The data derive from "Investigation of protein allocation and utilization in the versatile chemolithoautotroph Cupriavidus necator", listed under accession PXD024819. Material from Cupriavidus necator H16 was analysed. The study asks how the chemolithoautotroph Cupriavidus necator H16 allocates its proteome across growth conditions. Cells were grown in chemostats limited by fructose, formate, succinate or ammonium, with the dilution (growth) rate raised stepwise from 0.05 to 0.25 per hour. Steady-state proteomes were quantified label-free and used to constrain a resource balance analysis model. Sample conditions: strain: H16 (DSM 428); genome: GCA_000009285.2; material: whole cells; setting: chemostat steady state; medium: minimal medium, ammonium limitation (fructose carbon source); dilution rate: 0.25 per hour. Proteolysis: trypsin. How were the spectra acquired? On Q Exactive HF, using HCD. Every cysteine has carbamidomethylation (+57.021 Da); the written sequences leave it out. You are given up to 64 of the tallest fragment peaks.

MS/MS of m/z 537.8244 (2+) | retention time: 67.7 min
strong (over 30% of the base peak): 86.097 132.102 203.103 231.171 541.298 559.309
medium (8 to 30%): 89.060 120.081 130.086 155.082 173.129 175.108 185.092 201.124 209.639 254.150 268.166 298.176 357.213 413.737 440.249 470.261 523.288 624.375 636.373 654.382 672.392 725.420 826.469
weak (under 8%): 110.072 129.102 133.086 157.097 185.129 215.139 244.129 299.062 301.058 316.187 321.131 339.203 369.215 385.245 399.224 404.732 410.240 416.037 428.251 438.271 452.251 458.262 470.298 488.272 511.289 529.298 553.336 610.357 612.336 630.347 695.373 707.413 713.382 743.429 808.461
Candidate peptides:
1) TTLTAAIATVL (99%)
Formula: C48H87N11O16; Calculated monoisotopic mass: 1073.6332 Da; Precursor error: +0.9 ppm; Matched intensity: 62%; From protein: Elongation factor Tu (tuf1, Q0K5Z9); Position in protein: 26-36; Protein's organism: Cupriavidus necator; Residues the ladder does not order: T4-A5
Assigned peaks: {"imm L/I": 86.10, "y1": 132.10, "b6": 559.31, "y2": 231.17, "b6-H2O": 541.30, "b2": 203.10, "a2": 175.11, "b7-H2O": 654.38, "b7": 672.39, "internal TV-CO": 173.13, "internal TV": 201.12, "internal LTAA": 357.21, "b9-H2O": 826.47, "b3-H2O": 298.18, "b2-H2O": 185.09, "b8-H2O": 725.42, "b5-H2O": 470.26, "b8": 743.43, "internal TAA": 244.13, "internal AI": 185.13, "b3": 316.19, "b4-H2O": 399.22, "internal TL": 215.14, "b5": 488.27, "y4-H2O": 385.25}